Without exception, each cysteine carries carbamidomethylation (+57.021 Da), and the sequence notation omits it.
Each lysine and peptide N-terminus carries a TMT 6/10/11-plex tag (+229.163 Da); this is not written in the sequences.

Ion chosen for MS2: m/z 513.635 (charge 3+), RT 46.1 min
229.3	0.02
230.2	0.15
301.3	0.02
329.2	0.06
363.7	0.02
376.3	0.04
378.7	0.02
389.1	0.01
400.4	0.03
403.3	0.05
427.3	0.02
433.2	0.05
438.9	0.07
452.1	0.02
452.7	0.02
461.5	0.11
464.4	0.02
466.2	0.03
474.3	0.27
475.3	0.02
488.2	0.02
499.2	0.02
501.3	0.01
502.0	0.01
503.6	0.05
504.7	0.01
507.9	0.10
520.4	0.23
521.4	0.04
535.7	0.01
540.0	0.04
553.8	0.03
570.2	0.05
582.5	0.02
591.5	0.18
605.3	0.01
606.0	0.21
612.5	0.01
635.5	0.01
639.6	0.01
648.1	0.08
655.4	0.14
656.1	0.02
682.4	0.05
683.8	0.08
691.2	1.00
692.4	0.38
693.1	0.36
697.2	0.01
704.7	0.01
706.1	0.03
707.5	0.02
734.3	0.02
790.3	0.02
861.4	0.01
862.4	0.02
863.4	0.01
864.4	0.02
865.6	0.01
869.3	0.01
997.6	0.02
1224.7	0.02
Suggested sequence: no reliable match
Measured neutral mass: 1537.883 Da

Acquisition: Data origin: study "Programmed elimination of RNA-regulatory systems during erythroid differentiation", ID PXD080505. Species in the dataset: Homo sapiens and Mus musculus. Cleaved with trypsin. Dissociation method: CID. Fragment m/z values are accurate only to about 0.5.